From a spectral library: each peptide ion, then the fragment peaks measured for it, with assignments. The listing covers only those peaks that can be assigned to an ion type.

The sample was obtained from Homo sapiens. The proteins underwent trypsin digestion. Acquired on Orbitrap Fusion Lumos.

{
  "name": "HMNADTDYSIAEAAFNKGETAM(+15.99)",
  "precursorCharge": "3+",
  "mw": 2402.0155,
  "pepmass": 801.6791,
  "peaks": [[120.081,0.15,"F immonium"],[136.076,0.55,"Y immonium"],[166.053,0.54,"y1"],[173.092,0.11,"y2-CH4SO"],[237.090,0.26,"y2"],[269.106,0.09,"b2"],[272.124,0.10,"int(AEA)"],[320.124,0.48,"y3-H2O"],[338.138,0.12,"y3"],[449.167,0.45,"y4-H2O"],[509.190,0.30,"b9-H2O++"],[518.196,0.20,"b9++"],[565.733,0.45,"b10-H2O++"],[569.214,0.13,"b5"],[574.737,0.09,"b10++"],[610.256,0.27,"b11++"],[652.300,0.14,"y6"],[766.341,0.31,"y7"],[785.289,0.49,"b7"],[849.411,0.09,"y8-CH4SO"],[913.412,0.57,"y8"],[920.445,0.12,"y9-CH4SO"],[948.352,0.39,"b8"],[984.445,0.47,"y9"],[1017.373,1.00,"b9-H2O"],[1035.385,0.88,"b9"],[1055.481,0.24,"y10"],[1130.459,0.25,"b10-H2O"],[1148.467,0.33,"b10"],[1184.524,0.19,"y11"],[1219.502,0.21,"b11"],[1255.572,0.34,"y12"],[1348.551,0.12,"b12"],[1490.628,0.09,"b14"],[1491.629,0.10,"b14 M+1"]]
}
Reliability: 99%